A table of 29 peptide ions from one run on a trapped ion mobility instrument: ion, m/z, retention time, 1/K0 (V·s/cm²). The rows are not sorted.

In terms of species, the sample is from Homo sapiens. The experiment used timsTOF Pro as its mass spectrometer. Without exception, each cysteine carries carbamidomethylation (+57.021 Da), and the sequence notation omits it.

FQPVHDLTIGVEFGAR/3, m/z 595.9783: 69.6 min, 1/K0 0.816
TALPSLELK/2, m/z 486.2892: 56.4 min, 1/K0 0.859
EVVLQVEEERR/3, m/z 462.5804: 35.0 min, 1/K0 0.790
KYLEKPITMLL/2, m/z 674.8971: 65.1 min, 1/K0 1.003
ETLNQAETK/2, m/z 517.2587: 15.7 min, 1/K0 0.832
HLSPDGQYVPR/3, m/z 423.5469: 30.3 min, 1/K0 0.807
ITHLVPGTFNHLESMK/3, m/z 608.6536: 50.2 min, 1/K0 0.907
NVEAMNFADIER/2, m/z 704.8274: 59.5 min, 1/K0 0.962
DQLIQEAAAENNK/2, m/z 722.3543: 38.1 min, 1/K0 1.000
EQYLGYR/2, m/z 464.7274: 31.4 min, 1/K0 0.810
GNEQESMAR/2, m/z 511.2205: 4.5 min, 1/K0 0.820
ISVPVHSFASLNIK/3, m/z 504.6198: 63.2 min, 1/K0 0.831
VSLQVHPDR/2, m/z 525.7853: 26.4 min, 1/K0 0.882
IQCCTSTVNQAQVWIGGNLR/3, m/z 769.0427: 66.6 min, 1/K0 1.005
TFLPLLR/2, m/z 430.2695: 70.0 min, 1/K0 0.795
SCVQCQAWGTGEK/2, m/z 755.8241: 30.8 min, 1/K0 0.982
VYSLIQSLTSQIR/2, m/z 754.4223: 84.6 min, 1/K0 1.029
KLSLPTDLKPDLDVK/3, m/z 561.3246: 59.9 min, 1/K0 0.872
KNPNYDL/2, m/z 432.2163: 26.0 min, 1/K0 0.763
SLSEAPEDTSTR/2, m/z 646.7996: 25.0 min, 1/K0 0.907
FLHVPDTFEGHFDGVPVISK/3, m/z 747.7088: 75.0 min, 1/K0 0.905
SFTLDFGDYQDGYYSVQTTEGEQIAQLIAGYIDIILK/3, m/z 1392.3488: 114.9 min, 1/K0 1.232
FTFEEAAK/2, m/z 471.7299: 39.1 min, 1/K0 0.820
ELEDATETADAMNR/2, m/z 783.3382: 39.9 min, 1/K0 0.989
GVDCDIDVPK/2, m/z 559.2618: 39.6 min, 1/K0 0.873
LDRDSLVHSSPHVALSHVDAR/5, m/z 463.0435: 40.0 min, 1/K0 0.842
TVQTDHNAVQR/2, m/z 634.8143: 8.8 min, 1/K0 0.940
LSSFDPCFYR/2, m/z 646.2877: 59.0 min, 1/K0 0.925
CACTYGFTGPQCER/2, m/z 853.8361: 39.4 min, 1/K0 1.035